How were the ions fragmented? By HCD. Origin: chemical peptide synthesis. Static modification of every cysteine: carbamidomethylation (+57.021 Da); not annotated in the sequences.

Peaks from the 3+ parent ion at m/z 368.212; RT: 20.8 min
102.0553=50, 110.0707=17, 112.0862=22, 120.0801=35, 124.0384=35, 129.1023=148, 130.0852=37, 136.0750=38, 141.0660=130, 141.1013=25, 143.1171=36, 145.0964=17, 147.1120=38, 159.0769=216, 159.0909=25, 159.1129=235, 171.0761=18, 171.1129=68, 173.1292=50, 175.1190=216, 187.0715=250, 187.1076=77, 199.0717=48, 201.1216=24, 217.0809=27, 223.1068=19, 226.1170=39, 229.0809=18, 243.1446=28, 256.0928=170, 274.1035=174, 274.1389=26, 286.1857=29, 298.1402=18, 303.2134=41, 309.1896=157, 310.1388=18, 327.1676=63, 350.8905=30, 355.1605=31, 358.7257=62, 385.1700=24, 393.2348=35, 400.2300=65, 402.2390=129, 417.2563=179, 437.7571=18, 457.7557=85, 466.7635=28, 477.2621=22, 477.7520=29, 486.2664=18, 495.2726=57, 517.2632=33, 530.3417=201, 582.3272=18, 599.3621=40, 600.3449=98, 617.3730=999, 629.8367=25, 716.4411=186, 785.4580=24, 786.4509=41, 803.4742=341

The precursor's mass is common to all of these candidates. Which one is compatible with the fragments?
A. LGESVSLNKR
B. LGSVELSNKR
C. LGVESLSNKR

LGESVSLNKR, choice A. Compare the matched b and y ions: 13 for A, 8 for B and 8 for C.

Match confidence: secure, 99%
Ion assignments:
m/z 617.37: y5
m/z 803.47: y7
m/z 187.07: GE internal
m/z 159.11: SV-CO internal
m/z 175.12: y1
m/z 159.08: GE-CO internal
m/z 530.34: y4
m/z 716.44: y6
m/z 417.26: y3
m/z 274.10: GES internal
m/z 256.09: GES-H2O internal
m/z 309.19: y5++
m/z 402.24: y7++
m/z 600.34: y5-NH3
m/z 457.76: y8-H2O++
m/z 187.11: SV internal
m/z 171.11: b2
m/z 400.23: y3-NH3
m/z 358.73: y6++
m/z 495.27: y9++
m/z 102.06: imm(E)
m/z 173.13: SL-CO internal
m/z 199.07: ES-H2O internal
m/z 303.21: y2
m/z 786.45: y7-NH3
m/z 599.36: y5-H2O
m/z 143.12: a2
m/z 393.23: y7-H2O++
m/z 286.19: y2-NH3
m/z 466.76: y8++
m/z 243.14: NK internal
m/z 217.08: ES internal
m/z 274.14: SVS internal
m/z 785.46: y7-H2O
m/z 201.12: SL internal
m/z 112.09: imm(R-NH3)
m/z 486.27: y9-H2O++